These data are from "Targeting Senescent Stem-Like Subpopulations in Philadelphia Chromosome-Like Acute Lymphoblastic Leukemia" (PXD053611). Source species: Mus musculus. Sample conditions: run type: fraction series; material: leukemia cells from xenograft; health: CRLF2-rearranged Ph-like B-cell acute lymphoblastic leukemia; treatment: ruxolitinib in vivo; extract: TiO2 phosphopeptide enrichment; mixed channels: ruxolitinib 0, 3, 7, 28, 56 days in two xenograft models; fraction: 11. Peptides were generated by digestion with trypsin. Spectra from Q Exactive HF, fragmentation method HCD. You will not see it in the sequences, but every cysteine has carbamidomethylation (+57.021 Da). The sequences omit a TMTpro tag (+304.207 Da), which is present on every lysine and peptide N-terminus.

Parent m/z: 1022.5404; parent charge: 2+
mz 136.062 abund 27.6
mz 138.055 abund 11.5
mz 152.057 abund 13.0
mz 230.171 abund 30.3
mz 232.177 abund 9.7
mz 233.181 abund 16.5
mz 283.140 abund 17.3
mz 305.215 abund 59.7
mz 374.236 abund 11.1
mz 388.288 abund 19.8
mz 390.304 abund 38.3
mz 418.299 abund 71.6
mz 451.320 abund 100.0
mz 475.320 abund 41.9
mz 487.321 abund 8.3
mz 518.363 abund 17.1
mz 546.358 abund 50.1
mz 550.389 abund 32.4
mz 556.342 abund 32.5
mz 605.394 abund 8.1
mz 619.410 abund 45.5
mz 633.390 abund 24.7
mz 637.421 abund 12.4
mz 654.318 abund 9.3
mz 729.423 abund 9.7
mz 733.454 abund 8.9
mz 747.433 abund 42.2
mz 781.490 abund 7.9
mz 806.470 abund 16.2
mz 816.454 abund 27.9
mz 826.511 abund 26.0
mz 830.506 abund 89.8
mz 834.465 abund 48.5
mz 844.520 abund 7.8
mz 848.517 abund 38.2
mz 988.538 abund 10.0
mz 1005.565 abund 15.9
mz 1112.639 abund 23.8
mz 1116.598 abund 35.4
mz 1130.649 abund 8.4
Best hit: LGASNSPGQPNS(ph)VK
Match confidence: 99%
Other contenders: nothing close
Formula: C72[13C]14H145N20[15N]4O30P
Precursor mass error: +0.7 ppm
Backbone bonds with an ion: 10 of 13
Species: Mus musculus
Neutral mass: 2043.066 Da
Residues the ladder does not order: P7-G8, P10-S12
Marked peaks: internal PGQ at 283.140 | whole tag at 305.215 | a1 at 390.304 | b1 at 418.299 | y1 at 451.320 | b2 at 475.320 | a3 at 518.363 | b3 at 546.358 | y2 at 550.389 | a4 at 605.394 | y3-98 at 619.410 | b4 at 633.390 | b5-18 at 729.423 | y4-98 at 733.454 | b5 at 747.433 | a6 at 806.470 | b6-18 at 816.454 | y5-98 at 830.506 | b6 at 834.465 | b8 at 988.538 | y8-98 at 1112.639 | b9 at 1116.598